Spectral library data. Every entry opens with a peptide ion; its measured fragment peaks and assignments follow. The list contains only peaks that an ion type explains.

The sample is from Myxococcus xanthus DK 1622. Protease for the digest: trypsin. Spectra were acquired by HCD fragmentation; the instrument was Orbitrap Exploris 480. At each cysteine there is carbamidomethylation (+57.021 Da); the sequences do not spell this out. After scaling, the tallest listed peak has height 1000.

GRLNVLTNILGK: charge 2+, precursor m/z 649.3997
(284.197 199) (int. ILG)
(317.219 617) (y3)
(425.751 223) (b8-H2O^2)
(434.754 214) (b8^2)
(477.300 73) (y9-H2O^2)
(491.295 274) (b9^2)
(540.328 118) (b5)
(640.400 90) (precursor-H2O^2)
(645.395 95) (y6)
(653.418 174) (b6)
(754.458 165) (b7)
(758.485 102) (y7)
(868.500 1000) (b8)
(953.589 449) (y9-H2O)
(981.584 943) (b9)
(1066.677 251) (y10-H2O)
(1094.669 894) (b10)
(1151.695 363) (b11)
Certainty: very high

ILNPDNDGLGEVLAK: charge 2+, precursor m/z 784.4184
(327.129 58) (int. NPD)
(331.234 104) (y3)
(341.219 287) (b3)
(430.302 70) (y4)
(441.173 18) (int. NPDN)
(442.158 61) (int. PDND)
(559.347 22) (y5)
(605.311 44) (y12-H2O^2)
(605.805 47) (y12-NH3^2)
(612.263 17) (int. PDNDGL)
(614.315 667) (y12^2)
(616.368 171) (y6)
(662.331 73) (y13-H2O^2)
(662.825 94) (y13-NH3^2)
(671.337 337) (y13^2)
(729.454 39) (y7)
(775.411 25) (precursor-H2O^2)
(775.905 50) (precursor-NH3^2)
(786.472 195) (y8)
(901.501 86) (y9)
(1015.543 173) (y10)
(1130.570 114) (y11)
(1209.615 36) (y12-H2O)
(1227.623 1000) (y12)
(1324.647 30) (y13-NH3)
(1341.666 236) (y13)
Certainty: very high

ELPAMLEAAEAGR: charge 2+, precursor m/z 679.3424
(300.137 193) (int. PAM)
(303.179 80) (y3)
(322.175 52) (b3-H2O)
(340.183 32) (b3)
(374.174 23) (int. MLE)
(393.215 112) (b4-H2O)
(413.221 81) (int. LPAM)
(432.218 81) (y4)
(503.257 160) (y5)
(524.252 54) (b5-H2O)
(542.265 128) (b5)
(558.280 1000) (y11^2)
(574.295 283) (y6)
(655.348 25) (b6)
(685.319 29) (y7-H2O)
(703.337 494) (y7)
(816.423 441) (y8)
(947.461 356) (y9)
(1018.497 219) (y10)
(1115.552 392) (y11)
Certainty: very high

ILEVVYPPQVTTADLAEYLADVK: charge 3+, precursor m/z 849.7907
(342.204 204) (int. LEV)
(356.219 428) (b3)
(422.242 178) (int. PPQV)
(432.246 230) (y4)
(441.271 222) (int. LEVV)
(455.288 294) (b4)
(545.329 130) (y5)
(554.355 358) (b5)
(708.396 202) (y6)
(717.422 421) (b6)
(810.405 334) (y15-NH3^2)
(837.440 210) (y7)
(908.481 359) (y8)
(915.978 1000) (y17^2)
(1021.562 126) (y9)
(1136.589 318) (y10)
(1207.623 195) (y11)
(1308.675 206) (y12)
(1409.726 189) (y13)
(1733.892 156) (y16)
Certainty: very high